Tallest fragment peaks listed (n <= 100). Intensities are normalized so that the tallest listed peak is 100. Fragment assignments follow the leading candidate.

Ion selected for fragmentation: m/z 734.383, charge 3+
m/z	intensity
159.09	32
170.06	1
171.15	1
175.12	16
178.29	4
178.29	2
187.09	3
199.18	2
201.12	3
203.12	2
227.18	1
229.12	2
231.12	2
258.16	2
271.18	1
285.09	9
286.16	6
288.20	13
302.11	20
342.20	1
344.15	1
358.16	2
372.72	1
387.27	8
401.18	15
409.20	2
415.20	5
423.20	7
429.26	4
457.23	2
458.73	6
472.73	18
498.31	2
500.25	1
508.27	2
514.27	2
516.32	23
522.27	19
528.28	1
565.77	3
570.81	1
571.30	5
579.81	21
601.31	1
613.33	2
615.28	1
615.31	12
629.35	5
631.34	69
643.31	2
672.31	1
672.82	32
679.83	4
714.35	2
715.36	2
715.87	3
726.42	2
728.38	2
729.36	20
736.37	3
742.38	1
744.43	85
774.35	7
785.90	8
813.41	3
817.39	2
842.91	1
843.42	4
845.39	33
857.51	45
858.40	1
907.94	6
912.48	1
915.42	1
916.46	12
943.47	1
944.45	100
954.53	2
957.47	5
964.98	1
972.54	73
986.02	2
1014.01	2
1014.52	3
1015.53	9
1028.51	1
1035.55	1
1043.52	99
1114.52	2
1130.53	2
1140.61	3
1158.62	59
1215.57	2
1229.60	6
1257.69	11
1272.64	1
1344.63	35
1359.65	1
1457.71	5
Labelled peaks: 175.12 (y1 +R) | 288.20 (y2 +I) | 387.27 (y3 +V) | 516.32 (y4 +E) | 631.34 (y5 +D) | 744.43 (y6 +L) | 372.72 (y6++) | 857.51 (y7 +I) | 429.26 (y7++) | 972.54 (y8 +D) | 1158.62 (y9 +W) | 579.81 (y9++) | 1257.69 (y10 +V) | 629.35 (y10++) | 986.02 (y16++) | 1035.55 (y17++ +V) | 231.12 (b2 +MV) | 774.35 (b6) | 845.39 (b7 +A) | 423.20 (b7++) | 944.45 (b8 +V) | 472.73 (b8++) | 1043.52 (b9 +V) | 522.27 (b9++) | 1229.60 (b10 +W) | 615.31 (b10++) | 1344.63 (b11 +D) | 672.82 (b11++) | 1457.71 (b12 +I) | 729.36 (b12++) | 785.90 (b13++ +L) | 843.42 (b14++ +D) | 907.94 (b15++ +E) | 957.47 (b16++ +V) | 1014.01 (b17++ +I) | 271.18 (y2-NH3) | 498.31 (y4-H2O) | 613.33 (y5-H2O) | 726.42 (y6-H2O) | 954.53 (y8-H2O) | 1140.61 (y9-H2O) | 570.81 (y9-H2O++) | 571.30 (y9-NH3++) | 203.12 (a2) | 817.39 (a7) | 916.46 (a8) | 1015.53 (a9) | 728.38 (p-H2O+++) | 199.18 (int IL-CO) | 201.12 (int VE-CO) | 227.18 (int IL) | 229.12 (int VE) | 258.16 (int VW-CO) | 286.16 (int VW) | 302.11 (int WD) | 342.20 (int DIL) | 344.15 (int DEV) | 358.16 (int LDE) | 401.18 (int VWD) | 415.20 (int WDI) | 457.23 (int DILD) | 500.25 (int VVWD) | 514.27 (int VERE) | 528.28 (int WDIL) | 159.09 (imm. W) | 1014.52 (b17++ iso1)
Candidate: MVEREEAVVWDILDEVIR, very strong, 99%
Modifications: none | Cleavages seen: 14 of 17 | Protein: DNA-directed RNA polymerase subunit beta' (rpoC, P0A8T8) | Stretches of unproven order: E3-E6

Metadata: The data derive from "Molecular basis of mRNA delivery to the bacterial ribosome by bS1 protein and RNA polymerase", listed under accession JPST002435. organism=Escherichia coli. Conditions of this sample: fraction: peptide SEC fraction 8. Enzyme used for proteolysis: trypsin. Acquired on Orbitrap Fusion Lumos with HCD.